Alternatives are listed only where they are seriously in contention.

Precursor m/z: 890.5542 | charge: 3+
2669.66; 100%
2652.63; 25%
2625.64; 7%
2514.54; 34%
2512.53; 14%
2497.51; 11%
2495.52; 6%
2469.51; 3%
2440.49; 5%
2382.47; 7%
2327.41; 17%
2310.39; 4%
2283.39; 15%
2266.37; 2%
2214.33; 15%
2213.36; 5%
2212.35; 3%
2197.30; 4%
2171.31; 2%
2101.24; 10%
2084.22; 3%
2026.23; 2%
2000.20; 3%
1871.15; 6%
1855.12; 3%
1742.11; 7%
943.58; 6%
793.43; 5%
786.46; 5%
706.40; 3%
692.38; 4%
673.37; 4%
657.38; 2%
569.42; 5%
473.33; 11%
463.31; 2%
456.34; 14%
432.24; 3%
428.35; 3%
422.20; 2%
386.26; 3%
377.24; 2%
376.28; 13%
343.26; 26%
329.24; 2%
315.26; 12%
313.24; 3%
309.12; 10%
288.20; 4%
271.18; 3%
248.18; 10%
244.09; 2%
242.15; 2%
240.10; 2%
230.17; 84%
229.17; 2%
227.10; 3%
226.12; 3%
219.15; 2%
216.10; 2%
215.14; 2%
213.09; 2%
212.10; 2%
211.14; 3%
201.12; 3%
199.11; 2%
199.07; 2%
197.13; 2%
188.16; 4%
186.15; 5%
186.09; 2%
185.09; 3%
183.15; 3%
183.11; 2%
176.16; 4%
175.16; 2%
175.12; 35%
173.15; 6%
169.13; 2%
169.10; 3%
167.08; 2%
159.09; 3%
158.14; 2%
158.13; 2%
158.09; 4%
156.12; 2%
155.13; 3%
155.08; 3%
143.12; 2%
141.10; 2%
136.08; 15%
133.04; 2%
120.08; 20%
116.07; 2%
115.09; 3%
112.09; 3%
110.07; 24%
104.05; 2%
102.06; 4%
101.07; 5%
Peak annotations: 102.06 imm E; 112.09 imm R-NH3; 120.08 imm F; 158.09 y1-NH3; 175.12 y1; 230.17 cleaved tag; 242.15 internal-AVA; 271.18 y2-NH3; 288.20 y2; 315.26 a1; 343.26 b1; 428.35 a2; 456.34 b2; 569.42 b3; 943.58 y9; 1742.11 y14; 1871.15 y15; 2000.20 y16; 2084.22 y17-NH3; 2101.24 y17; 2197.30 y18-NH3; 2212.35 b16; 2213.36 b16 13C; 2214.33 y18; 2266.37 b17-NH3; 2283.39 b17; 2310.39 y19-NH3; 2327.41 y19; 2382.47 b18; 2669.66 parent
Hits:
1. (tmt)-LIITEETAK(tmt)IRPFAVAAVLR	0.99
Error: -0.1 ppm
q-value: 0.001
Taxon: Homo sapiens
Observed mass: 2668.641 Da

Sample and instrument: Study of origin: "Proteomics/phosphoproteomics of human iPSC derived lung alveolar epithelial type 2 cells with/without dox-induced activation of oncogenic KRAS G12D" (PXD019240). This one is from Homo sapiens. Human iPSC-derived alveolar epithelial type 2 cells (iAEC2s) engineered with a doxycycline-inducible oncogenic KRAS G12D cassette were used to model the earliest events of lung adenocarcinoma initiation. Dox-exposed and vehicle-exposed cells were compared by TMT-labelled deep proteomics and phosphoproteomics; all eight samples were pooled in one TMT set, so every run holds both conditions. Proteins were cut into peptides with trypsin. Acquisition instrument: Q Exactive HF-X. Fragment m/z values are singly charged equivalents where a charge could be assigned, and as recorded otherwise.